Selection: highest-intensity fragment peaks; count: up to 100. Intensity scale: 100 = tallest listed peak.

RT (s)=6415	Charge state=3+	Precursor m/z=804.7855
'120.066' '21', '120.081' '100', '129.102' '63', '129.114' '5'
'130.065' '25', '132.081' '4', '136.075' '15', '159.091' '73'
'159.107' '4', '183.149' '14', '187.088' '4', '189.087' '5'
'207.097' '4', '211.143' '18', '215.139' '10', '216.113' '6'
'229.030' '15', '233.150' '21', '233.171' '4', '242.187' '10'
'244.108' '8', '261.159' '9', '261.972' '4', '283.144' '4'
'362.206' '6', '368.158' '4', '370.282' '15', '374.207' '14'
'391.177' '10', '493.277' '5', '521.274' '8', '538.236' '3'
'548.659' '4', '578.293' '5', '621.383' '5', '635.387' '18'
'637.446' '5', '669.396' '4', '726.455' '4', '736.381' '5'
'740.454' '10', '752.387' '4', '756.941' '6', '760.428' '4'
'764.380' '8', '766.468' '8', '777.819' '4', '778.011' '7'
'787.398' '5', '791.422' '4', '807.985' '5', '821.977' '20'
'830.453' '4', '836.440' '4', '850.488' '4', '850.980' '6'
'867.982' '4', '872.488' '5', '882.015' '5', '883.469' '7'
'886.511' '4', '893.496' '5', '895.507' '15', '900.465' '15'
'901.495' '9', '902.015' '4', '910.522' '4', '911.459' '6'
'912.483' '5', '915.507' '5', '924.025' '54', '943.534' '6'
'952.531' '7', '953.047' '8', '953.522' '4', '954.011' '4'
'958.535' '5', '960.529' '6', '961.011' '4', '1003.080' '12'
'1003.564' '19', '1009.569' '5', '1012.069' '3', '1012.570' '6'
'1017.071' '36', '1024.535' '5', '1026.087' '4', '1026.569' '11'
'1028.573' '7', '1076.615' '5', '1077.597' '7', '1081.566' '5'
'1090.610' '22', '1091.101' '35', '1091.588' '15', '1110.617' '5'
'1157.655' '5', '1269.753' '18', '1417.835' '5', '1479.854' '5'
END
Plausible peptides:
1. KLKPGLEKDFLPLYFGWFLT (confident, 99%)
Modified residues: none; Formula: C122H178N24O27; Precursor error: +2.2 ppm; Bonds covered: 12 of 19; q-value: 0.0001; Source protein: 2',3'-cyclic-nucleotide 3'-phosphodiesterase (CNP, P09543); Protein positions: 176-195; Order not shown by the fragments: K1-L2, P4-L6, K8-L11, P12-L13
Explained peaks: 120.08 = F immonium, 159.09 = W immonium, 924.03 = b16++, 1017.07 = b17++, 1090.61 = b18++, 120.07 = y1+, 233.15 = y2+, 821.98 = b14++, 211.14 = LP internal, 1269.75 = b11+, 635.39 = b11++, 895.51 = b15++, 136.08 = Y immonium, 370.28 = b3+, 374.21 = PLY internal, 183.15 = LP-CO internal, 740.45 = b13++, 215.14 = y2-H2O+, 391.18 = FGW internal, 242.19 = b2+, 261.16 = FL internal, 766.47 = b7+, 521.27 = PLYF internal, 764.38 = PLYFGW internal, 244.11 = GW internal, 362.21 = y3-H2O+, 216.11 = GW-CO internal, 915.51 = b16-NH3++, 637.45 = b6+, 752.39 = y6-H2O+, 886.51 = b15-H2O++

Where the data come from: Sample source (organism): Homo sapiens. Protease for the digest: Lys-N. Recorded with HCD fragmentation (instrument: Orbitrap Eclipse).